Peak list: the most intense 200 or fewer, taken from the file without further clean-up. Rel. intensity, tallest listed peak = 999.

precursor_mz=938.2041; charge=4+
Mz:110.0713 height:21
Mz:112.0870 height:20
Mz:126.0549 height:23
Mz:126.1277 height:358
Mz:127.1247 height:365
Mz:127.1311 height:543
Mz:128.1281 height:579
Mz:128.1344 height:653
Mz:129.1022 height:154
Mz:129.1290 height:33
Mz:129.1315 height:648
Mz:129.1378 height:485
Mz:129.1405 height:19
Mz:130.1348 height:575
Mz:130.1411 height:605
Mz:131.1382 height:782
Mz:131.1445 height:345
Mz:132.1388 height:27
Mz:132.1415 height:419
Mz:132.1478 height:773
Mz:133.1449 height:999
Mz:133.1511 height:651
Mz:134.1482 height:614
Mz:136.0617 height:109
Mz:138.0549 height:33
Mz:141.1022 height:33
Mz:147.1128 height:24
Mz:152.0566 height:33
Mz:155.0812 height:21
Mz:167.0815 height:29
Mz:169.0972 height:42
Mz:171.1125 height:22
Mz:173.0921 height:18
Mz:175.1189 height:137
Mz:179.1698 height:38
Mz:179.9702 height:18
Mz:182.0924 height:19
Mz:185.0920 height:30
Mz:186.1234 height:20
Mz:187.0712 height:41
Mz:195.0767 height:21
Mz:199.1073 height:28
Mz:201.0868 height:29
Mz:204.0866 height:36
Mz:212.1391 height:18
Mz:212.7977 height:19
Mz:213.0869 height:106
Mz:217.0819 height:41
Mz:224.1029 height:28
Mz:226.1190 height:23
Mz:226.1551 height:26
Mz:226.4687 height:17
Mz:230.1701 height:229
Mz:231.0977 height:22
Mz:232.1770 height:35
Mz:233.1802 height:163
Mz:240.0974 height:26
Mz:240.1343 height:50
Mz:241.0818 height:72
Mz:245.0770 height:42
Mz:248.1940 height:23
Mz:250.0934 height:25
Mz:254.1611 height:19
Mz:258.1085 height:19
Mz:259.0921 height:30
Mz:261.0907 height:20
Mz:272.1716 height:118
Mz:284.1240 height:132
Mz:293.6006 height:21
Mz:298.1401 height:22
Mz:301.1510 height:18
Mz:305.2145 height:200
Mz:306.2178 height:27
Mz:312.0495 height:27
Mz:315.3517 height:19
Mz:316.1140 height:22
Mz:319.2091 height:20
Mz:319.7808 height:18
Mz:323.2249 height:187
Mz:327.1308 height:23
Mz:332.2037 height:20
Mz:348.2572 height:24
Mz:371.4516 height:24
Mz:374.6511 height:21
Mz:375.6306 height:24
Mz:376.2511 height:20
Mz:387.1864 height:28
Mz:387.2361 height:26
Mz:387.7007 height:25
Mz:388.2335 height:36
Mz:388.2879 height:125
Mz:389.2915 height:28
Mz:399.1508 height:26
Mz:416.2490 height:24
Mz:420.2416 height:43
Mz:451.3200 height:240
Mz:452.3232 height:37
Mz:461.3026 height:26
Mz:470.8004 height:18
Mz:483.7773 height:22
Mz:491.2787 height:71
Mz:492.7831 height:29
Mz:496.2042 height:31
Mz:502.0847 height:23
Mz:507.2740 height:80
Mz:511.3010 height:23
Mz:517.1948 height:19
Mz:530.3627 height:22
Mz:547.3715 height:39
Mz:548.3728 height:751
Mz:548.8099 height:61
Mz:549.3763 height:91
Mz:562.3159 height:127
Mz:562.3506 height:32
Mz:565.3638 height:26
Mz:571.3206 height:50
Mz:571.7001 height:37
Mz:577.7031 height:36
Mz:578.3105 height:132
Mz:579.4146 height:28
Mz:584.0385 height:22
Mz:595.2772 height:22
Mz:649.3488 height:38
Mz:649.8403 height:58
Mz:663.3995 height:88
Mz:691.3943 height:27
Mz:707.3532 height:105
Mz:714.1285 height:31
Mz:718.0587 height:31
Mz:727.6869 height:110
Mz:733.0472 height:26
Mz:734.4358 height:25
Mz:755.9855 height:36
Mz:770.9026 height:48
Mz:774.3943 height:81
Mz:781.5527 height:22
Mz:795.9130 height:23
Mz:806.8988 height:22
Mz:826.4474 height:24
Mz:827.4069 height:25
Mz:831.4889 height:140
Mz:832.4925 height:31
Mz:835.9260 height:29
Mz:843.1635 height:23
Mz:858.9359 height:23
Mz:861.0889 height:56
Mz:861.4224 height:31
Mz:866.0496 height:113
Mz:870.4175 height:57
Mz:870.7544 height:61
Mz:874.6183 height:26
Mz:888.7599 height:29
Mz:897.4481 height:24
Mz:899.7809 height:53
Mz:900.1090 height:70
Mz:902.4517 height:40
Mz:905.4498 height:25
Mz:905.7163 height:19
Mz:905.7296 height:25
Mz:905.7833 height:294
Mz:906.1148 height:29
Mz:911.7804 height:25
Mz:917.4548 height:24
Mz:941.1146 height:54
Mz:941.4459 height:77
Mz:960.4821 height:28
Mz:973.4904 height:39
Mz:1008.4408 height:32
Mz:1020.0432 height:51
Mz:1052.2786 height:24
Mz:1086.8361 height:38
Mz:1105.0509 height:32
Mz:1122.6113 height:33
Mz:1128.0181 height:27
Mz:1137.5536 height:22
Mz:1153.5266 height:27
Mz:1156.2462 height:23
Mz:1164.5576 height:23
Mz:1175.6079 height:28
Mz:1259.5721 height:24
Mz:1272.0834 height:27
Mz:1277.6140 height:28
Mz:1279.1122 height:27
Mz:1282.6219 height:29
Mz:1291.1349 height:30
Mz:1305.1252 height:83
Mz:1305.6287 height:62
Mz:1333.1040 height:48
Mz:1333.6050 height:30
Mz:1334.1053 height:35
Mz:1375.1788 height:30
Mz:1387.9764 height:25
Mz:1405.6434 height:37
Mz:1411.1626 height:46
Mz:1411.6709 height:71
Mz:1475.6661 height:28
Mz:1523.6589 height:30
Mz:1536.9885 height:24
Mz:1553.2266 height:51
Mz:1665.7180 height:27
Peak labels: y1 at 451.3200, y2 at 548.3728, y3 at 663.3995, y3(2+) at 332.2037, y4 at 734.4358, y5 at 831.4889, y5(2+) at 416.2490, b1 at 420.2416, b4(2+) at 548.8099, b6(2+) at 649.8403, b8(2+) at 770.9026, y2-H2O at 530.3627, y19-NH3(2+) at 1153.5266, b19-H3PO4(2+) at 1305.1252, b21-H3PO4(2+) at 1411.1626, int GEP at 284.1240, int EEG at 316.1140, int GEPD at 399.1508, int PDPAD at 496.2042, imm(R-NH3) at 112.0870, tag ion at 305.2145, reporter ion at 126.1277, reporter ion at 127.1247, reporter ion at 127.1311, reporter ion at 128.1281, reporter ion at 128.1344, reporter ion at 129.1290, reporter ion at 129.1315, reporter ion at 129.1378, reporter ion at 129.1405, reporter ion at 130.1348, reporter ion at 130.1411, reporter ion at 131.1382, reporter ion at 131.1445, reporter ion at 132.1388, reporter ion at 132.1415, reporter ion at 132.1478, reporter ion at 133.1449, reporter ion at 133.1511, reporter ion at 134.1482, tag ion+i at 306.2178, y1+i at 452.3232, y2+i at 549.3763, y5+i at 832.4925, b19-H3PO4(2+)+i at 1305.6287, b21-H3PO4(2+)+i at 1411.6709
Putative peptide: (tmtpro)-DK(tmtpro)EDSDELEEGRGGVS(ph)EGEPDPADPK(tmtpro)
Certainty: fairly high
Other possibilities: none close
Theoretical neutral mass: 3748.7774 Da; Matched intensity: 65%; Bond coverage: 9 of 25; Source protein: REST corepressor 2 (RCOR2, Q8IZ40); Residues: 198-223; Organism: Homo sapiens; Precursor neutral mass: 3748.787 Da; Order taken from the database: K2-D4, S5-D6, E7-L8, E9-D21

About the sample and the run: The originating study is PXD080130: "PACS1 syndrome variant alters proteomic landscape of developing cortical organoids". Sample species: Homo sapiens. Sample details: material: cortical organoids. The peptides result from digestion with trypsin. Mass spectrometer: Orbitrap Fusion Lumos. Fragmentation method: HCD.